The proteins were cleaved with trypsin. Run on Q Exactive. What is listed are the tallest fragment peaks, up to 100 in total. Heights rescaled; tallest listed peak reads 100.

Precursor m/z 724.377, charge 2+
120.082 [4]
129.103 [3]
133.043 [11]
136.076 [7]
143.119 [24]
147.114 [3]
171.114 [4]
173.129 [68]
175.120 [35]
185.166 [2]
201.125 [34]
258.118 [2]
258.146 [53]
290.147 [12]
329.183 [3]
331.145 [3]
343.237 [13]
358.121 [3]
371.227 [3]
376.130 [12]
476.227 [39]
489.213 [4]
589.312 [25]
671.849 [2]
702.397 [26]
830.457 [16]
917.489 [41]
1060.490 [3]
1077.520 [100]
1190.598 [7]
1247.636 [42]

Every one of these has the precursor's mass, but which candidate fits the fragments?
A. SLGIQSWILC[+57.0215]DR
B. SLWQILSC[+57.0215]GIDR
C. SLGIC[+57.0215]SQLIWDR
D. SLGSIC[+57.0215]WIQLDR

C

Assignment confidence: 99%
Identified fragments: 133.043 Imm-C(cam), 143.119 internal LG-28, 171.114 internal LG, 173.129 a2, 175.120 y1, 201.125 b2, 258.146 b3, 290.147 y2, 329.183 internal SQL, 331.145 internal GIC[+57.0215], 343.237 a4, 358.121 internal C[+57.0215]SQ-18, 371.227 b4, 376.130 internal C[+57.0215]SQ, 476.227 y3, 489.213 internal IC[+57.0215]SQ, 589.312 y4, 671.849 y11-18^2, 702.397 y5, 830.457 y6, 917.489 y7, 1060.490 y8-17, 1077.520 y8, 1190.598 y9, 1247.636 y10